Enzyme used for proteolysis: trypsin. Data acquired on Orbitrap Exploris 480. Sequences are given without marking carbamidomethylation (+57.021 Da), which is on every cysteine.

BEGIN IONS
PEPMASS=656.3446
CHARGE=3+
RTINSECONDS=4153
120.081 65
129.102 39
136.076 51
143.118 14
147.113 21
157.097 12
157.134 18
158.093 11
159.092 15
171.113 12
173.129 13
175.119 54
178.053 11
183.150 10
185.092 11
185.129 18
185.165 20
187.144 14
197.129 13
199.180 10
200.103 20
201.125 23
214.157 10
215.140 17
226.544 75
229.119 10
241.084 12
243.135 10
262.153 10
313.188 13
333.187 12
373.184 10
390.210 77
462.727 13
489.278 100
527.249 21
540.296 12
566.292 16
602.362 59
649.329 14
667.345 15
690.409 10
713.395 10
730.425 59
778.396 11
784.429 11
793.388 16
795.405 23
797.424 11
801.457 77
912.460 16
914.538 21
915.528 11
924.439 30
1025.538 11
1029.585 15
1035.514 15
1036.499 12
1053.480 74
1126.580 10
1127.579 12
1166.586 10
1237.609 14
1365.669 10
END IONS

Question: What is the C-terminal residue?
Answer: Residue: arginine (R).

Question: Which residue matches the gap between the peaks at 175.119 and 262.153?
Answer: The gap comes to 87.034. The residue that fits is serine (S), residue mass 87.032.

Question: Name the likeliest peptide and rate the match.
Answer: {"VTHDLTQEEIAQLVGASR": "very strong"}

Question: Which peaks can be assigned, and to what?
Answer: 489.278 (y5); 390.210 (y4); 801.457 (y8); 1053.480 (b9); 730.425 (y7); 602.362 (y6); 175.119 (y1); 129.102 (internal VG-CO); 924.439 (b8); 201.125 (b2); 795.405 (b7); 914.538 (y9); 527.249 (b9++); 200.103 (internal AQ); 157.134 (internal IA-CO); 185.129 (internal IA); 215.140 (internal LT); 566.292 (b5); 667.345 (b6); 649.329 (b6-H2O); 1237.609 (b11); 187.144 (internal LT-CO); 197.129 (internal LT-H2O); 313.188 (internal IAQ); 462.727 (b8++); 173.129 (a2); 333.187 (y3); 157.097 (internal VG); 784.429 (y8-NH3); 158.093 (y1-NH3); 713.395 (y7-NH3); 262.153 (y2); 1166.586 (b10); 229.119 (internal DL); 1365.669 (b12); 373.184 (y4-NH3); 243.135 (internal EI)

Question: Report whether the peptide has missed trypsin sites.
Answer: None were missed.